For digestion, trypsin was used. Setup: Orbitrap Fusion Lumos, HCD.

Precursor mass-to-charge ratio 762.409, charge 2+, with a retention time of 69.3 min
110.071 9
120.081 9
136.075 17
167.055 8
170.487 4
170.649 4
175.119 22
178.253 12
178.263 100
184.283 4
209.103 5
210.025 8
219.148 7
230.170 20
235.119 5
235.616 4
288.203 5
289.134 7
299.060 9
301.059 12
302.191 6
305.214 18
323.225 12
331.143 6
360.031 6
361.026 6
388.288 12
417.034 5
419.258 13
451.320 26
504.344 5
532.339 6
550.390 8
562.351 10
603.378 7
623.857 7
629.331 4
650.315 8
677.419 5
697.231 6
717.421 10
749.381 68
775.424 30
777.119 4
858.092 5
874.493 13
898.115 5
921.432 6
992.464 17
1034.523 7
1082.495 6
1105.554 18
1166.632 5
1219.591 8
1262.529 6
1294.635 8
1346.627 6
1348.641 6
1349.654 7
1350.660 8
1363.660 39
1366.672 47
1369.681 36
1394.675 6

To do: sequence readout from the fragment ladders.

A neutral mass of 1522.803 Da follows from the precursor at m/z 762.409 with charge 2+.

For the y series, read from the C-terminus and start from water plus a proton (19.018):
y1 175.119: +156.101 = R
y? 650.315: +475.196 = an unread stretch
y? 749.381: +99.066 = V
y? 921.432: +172.051 = a gap (could be D + G, in either order)
y? 992.464: +71.032 = A
Gap from the last y ion to MH+: 531.35 = a gap (could be A + R, or L/I + N, or Q + V, after taking off the terminal +304.21, in either order)

We read the b series from the N-terminus, starting from a proton (1.007):
b1 419.258: +418.251 = N with the terminal +304.21
b2 532.339: +113.081 = L/I
b3 603.378: +71.039 = A
b5 775.424: +172.046 = a gap (could be D + G, in either order)
b6 874.493: +99.069 = V
b7 1034.523: +160.030 = C(+57.02)
b8 1105.554: +71.031 = A
The gap from the last b ion to the whole peptide (MH+, less water) is 400.25, which corresponds to an unread stretch

From b 1105.554, y 175.119 and the neutral mass: 244.14 = an unread stretch

Sequence with mass gaps: [TMTpro]-NLA[172.046]VC[Carbamidomethyl]A[244.14]R. Mass does not tell L from I, so L stands for either.

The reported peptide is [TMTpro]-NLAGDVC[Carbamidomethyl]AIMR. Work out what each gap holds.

172.046: GD, 172.048 by calculation
244.14: IM, 244.125 by calculation
The whole peptide comes to 1522.792 Da, against 1522.803 measured.

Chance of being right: 90%
Assignments: 175.119 is y1, 650.315 is y5, 749.381 is y6, 921.432 is y8, 992.464 is y9, 419.258 is b1, 532.339 is b2, 603.378 is b3, 775.424 is b5, 874.493 is b6, 1034.523 is b7, 1105.554 is b8, 289.134 is y2-17, 504.344 is a2, 331.143 is int. VC[Carbamidomethyl]A, 305.214 is intact tag